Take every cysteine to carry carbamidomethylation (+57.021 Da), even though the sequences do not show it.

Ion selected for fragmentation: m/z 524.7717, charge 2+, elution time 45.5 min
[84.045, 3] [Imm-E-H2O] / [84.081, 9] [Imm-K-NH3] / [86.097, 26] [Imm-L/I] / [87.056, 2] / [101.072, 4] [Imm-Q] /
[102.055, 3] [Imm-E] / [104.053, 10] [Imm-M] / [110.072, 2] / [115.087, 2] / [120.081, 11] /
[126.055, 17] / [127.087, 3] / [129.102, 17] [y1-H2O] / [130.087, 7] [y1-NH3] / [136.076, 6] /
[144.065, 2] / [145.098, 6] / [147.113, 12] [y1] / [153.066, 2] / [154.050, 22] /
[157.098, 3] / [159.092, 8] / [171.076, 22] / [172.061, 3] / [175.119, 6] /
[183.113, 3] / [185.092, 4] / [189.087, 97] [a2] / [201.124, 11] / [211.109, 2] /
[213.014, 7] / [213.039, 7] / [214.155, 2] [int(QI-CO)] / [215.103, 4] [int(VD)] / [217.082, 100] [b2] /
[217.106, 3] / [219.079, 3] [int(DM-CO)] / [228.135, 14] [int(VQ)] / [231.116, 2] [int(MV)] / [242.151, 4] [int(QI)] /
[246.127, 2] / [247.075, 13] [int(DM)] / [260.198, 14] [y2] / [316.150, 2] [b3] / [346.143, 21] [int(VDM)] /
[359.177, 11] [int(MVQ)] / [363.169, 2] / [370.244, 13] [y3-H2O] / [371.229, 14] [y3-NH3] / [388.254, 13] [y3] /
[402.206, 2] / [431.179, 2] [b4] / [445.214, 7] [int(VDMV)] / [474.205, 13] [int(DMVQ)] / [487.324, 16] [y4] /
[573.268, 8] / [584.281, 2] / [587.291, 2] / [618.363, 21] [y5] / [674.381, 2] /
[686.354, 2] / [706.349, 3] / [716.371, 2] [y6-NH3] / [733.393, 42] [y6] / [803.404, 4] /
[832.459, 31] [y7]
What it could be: {"SEVDMVQIK": "75%"}
Neutral mass: 1047.529 Da

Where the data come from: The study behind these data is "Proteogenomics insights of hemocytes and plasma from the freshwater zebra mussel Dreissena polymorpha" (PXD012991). Taxon: Dreissena polymorpha. The proteins were cleaved with trypsin. Instrument for these spectra: Q Exactive.